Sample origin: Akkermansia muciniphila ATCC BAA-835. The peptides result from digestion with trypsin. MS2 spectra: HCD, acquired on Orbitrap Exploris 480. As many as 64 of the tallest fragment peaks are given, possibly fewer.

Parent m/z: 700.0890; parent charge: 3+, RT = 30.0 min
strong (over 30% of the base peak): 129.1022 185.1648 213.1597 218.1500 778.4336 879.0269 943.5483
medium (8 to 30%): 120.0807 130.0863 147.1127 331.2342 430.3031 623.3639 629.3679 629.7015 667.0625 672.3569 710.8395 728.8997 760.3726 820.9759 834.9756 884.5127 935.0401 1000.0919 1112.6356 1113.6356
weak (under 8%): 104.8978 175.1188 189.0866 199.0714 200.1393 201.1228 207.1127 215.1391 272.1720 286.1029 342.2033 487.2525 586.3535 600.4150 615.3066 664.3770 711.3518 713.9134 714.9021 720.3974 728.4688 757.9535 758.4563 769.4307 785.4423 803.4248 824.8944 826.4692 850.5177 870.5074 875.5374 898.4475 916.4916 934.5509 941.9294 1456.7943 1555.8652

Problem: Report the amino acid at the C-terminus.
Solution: K, lysine.

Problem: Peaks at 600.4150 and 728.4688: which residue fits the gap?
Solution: The gap amounts to 128.0538; the matching residue is glutamine (Q) at residue mass 128.0586.

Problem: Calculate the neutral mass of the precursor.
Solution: It is 2097.245 Da, since (m/z − 1.00728) × 3 gives that value.

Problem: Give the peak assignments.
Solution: 147.11 is y1; 218.15 is y2; 331.23 is y3; 430.30 is y4; 600.42 is y6; 728.47 is y7; 875.54 is y8; 757.95 is y13 2+; 850.52 is y15 2+; 879.03 is y16 2+; 586.35 is y16 3+; 943.55 is y17 2+; 629.37 is y17 3+; 1000.09 is y18 2+; 667.06 is y18 3+; 213.16 is b2; 342.20 is b3; 1555.87 is b14; 778.43 is b14 2+; 834.98 is b15 2+; 884.51 is b16 2+; 129.10 is y1-H2O; 130.09 is y1-NH3; 200.14 is y2-H2O; 201.12 is y2-NH3; 870.51 is y16-NH3 2+; 934.55 is y17-H2O 2+; 935.04 is y17-NH3 2+; 769.43 is b14-H2O 2+; 826.47 is b15-NH3 2+; 185.16 is a2; 120.08 is F immonium; 629.70 is y17 3+ 13C; 758.46 is y13 2+ 13C

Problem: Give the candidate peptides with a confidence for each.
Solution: {"VIEGGKERIQIFQGIVIAK": "probable, 90%"}